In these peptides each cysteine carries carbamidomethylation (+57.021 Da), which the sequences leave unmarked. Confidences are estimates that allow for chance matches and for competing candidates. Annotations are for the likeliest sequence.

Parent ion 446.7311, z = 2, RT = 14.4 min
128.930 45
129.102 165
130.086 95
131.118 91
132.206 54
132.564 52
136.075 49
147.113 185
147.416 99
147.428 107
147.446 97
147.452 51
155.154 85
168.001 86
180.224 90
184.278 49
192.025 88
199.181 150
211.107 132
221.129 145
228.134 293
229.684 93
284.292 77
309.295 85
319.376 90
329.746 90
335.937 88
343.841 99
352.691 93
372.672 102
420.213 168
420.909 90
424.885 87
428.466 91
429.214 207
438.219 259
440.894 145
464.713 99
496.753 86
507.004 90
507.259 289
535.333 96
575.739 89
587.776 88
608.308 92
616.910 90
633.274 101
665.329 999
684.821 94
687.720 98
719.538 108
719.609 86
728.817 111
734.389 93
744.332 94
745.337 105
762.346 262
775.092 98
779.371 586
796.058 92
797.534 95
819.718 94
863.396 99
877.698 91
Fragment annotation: {"147.113": "y1", "507.259": "y4", "608.308": "y5", "665.329": "y6", "779.371": "y7", "228.134": "b2", "129.102": "y1-H2O", "130.086": "y1-NH3", "762.346": "y7-NH3", "211.107": "b2-NH3", "438.219": "precursor-NH3++"}
Proposed sequence: LNGTTCVK
Assignment confidence: 99%
PTMs: only the fixed ones | Precursor error: -0.8 ppm | Matched intensity: 40%

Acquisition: The sample: run type: standard. Fragmentation | HCD. No biological sample was used; the peptides were synthesised.